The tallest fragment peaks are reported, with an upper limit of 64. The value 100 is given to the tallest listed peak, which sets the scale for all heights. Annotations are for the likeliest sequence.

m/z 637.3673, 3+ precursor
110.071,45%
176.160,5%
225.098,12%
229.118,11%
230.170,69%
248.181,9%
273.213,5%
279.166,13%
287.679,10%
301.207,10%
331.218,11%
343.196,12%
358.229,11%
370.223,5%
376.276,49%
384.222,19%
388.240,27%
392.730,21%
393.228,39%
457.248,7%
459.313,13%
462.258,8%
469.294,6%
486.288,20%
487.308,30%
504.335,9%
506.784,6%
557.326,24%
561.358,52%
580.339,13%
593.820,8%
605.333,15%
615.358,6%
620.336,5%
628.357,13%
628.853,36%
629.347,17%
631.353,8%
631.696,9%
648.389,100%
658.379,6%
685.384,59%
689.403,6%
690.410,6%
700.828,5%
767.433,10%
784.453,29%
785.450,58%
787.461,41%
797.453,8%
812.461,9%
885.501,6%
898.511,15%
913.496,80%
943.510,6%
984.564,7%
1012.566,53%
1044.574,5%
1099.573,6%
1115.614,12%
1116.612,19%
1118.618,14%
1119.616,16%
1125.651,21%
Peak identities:
imm. H: 110.071
int(HS): 225.098
int(VE): 229.118
whole tag: 230.170
b1: 358.229
y1: 376.276
y5-H2O^2: 384.222
y5^2: 393.228
b2: 486.288
y2-NH3: 487.308
y2: 504.335
b3: 557.326
y3: 561.358
prec-NH3^3: 631.696
y4: 648.389
b4: 685.384
b5-NH3: 767.433
b5: 784.453
y5: 785.450
a6: 885.501
b6: 913.496
a7: 984.564
b7: 1012.566
b8: 1125.651
Assignment: (+229.16)-QQAQVEVIHSGQK(+229.16)
Match confidence: 99%
Chemical formula: C77[13C]8H142N22[15N]2O25 | Calculated monoisotopic mass: 1909.0787 Da | Share of listed intensity explained: 64% | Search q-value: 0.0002 | Protein: Intermembrane lipid transfer protein VPS13C (Vps13c, Q8BX70) | Position in protein: 446-458 | Protein's organism: Mus musculus | Order taken from the database: none

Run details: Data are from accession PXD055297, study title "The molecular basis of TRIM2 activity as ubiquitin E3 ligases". The study covers Homo sapiens and Mus musculus. Sample conditions: method: TMT isobaric labelling, high pH reversed-phase fractionation, nanoLC-MS/MS DDA; fraction: fraction 10. The sample was digested using trypsin. Frag. method: HCD.